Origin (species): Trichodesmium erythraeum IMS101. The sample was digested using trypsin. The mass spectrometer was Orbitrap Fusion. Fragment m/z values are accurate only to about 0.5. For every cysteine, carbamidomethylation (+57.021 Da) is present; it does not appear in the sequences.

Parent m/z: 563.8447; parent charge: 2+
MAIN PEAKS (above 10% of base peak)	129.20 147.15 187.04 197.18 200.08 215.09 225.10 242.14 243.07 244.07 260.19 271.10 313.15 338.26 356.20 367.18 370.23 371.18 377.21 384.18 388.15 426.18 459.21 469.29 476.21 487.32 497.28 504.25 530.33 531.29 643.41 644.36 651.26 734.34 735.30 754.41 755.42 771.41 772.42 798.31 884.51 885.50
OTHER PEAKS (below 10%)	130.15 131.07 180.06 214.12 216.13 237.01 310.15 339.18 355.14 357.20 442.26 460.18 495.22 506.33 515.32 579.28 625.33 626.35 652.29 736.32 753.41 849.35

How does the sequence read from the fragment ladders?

For the precursor at m/z 563.8447 in charge state 2+, the neutral mass is 1125.675 Da.

Starting from water plus a proton (19.018), the y series reads from the C-terminus:
y1 147.15: +128.13 = K/Q
y2 260.19: +113.04 = L/I
y3 388.15: +127.96 = K/Q
y4 459.21: +71.06 = A
y5 530.33: +71.12 = A
y6 643.41: +113.08 = L/I
y7 771.41: +128.00 = K/Q
y8 884.51: +113.10 = L/I
MH+ minus the last y ion: 242.17 = a gap that fits E + L/I, or K/Q + N (order open)

Reading, N- to C-terminus: (242.17 Da)L(K/Q)LAA(K/Q)L(K/Q) (unresolved stretches are given as masses). Read L as L or I.

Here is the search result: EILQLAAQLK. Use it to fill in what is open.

- EI: calculated 242.127, observed 242.17
Peptide mass: 1125.676 Da (calculated).

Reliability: firm, 99%
Peak labels: 147.15 y1 | 215.09 a2 | 225.10 b2-H2O | 242.14 y2-H2O | 260.19 y2 | 338.26 b3-H2O | 356.20 b3 | 370.23 y3-H2O | 371.18 y3-NH3 | 388.15 y3 | 442.26 y4-NH3 | 459.21 y4 | 460.18 y4 isotope | 530.33 y5 | 531.29 y5 isotope | 579.28 b5-H2O | 626.35 y6-NH3 | 643.41 y6 | 644.36 y6 isotope | 651.26 b6-NH3 | 754.41 y7-NH3 | 755.42 y7-NH3 isotope | 771.41 y7 | 772.42 y7 isotope | 849.35 b8-H2O | 884.51 y8